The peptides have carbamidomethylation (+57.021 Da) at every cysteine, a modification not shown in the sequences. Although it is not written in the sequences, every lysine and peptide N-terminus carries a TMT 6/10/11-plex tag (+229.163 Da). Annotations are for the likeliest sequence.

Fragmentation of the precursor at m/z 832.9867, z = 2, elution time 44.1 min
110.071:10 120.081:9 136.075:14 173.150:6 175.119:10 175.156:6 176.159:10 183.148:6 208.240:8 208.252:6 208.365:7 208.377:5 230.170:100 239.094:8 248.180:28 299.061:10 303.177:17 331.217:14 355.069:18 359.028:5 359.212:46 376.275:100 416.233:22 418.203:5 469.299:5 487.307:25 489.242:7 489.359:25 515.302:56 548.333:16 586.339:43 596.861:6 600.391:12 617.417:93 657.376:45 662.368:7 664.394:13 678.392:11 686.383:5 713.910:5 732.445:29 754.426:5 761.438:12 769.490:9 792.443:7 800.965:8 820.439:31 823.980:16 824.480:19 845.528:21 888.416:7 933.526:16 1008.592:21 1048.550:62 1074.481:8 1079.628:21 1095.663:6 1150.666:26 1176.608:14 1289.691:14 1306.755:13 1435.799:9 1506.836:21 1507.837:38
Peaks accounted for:
376.275: y(1) +K
489.359: y(2) +I
617.417: y(3) +Q
732.445: y(4) +D
845.528: y(5) +I
1008.592: y(6) +Y
1079.628: y(7) +A
1150.666: y(8) +A
1306.755: y(10) +GV
359.212: b(1) +E
416.233: b(2) +G
515.302: b(3) +V
586.339: b(4) +A
657.376: b(5) +A
820.439: b(6) +Y
933.526: b(7) +I
1048.550: b(8) +D
1176.608: b(9) +Q
1289.691: b(10) +I
600.391: y(3)-NH3
331.217: a(1)
487.307: a(3)
792.443: a(6)
823.980: prec-H2O++
136.075: imm(Y)
230.170: tag ion
824.480: prec-H2O++ isotope
Best hit: EGVAAYIDQIK
Certainty: 0.99
Next best: none
PTMs: only the fixed ones; Calculated mass: 1663.9551 Da; Error: +2.3 ppm; Share of listed intensity explained: 71%; Cleavages seen: 10 of 10; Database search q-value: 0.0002; Organism: Oceanidesulfovibrio marinus; Measured neutral mass: 1663.959 Da; Residues the ladder does not order: none

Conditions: Sample: Oceanidesulfovibrio marinus. Experimental condition: run type: fraction series; strain: CS1; material: cells. Cleaved with trypsin. Note that the data were acquired on Q Exactive Plus with HCD fragmentation.